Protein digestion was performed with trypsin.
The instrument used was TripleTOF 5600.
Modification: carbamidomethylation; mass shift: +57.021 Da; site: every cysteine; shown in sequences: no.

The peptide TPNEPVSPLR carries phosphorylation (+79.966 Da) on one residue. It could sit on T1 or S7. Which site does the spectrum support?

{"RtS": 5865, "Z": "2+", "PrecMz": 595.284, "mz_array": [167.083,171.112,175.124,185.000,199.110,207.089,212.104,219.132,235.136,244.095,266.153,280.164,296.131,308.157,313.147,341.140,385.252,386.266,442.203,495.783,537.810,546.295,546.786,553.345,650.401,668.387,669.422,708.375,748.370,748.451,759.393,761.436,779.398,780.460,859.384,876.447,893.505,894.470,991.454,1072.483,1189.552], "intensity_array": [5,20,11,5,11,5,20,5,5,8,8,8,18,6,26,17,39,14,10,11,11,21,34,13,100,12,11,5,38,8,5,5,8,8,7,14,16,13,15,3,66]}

The site is S7, and the peptide is written TPNEPVS[Phospho]PLR. It is S7, and not T1, that fits b3 at 313.147, y6 at 748.370 and y8 at 991.454.

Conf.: 99%
Fragment assignments: 171.112 -> a2, 199.110 -> b2, 313.147 -> b3, 385.252 -> y3, 546.295 -> precursor-H3PO4++, 553.345 -> y5-H3PO4, 650.401 -> y6-H3PO4, 748.370 -> y6, 991.454 -> y8, 1189.552 -> precursor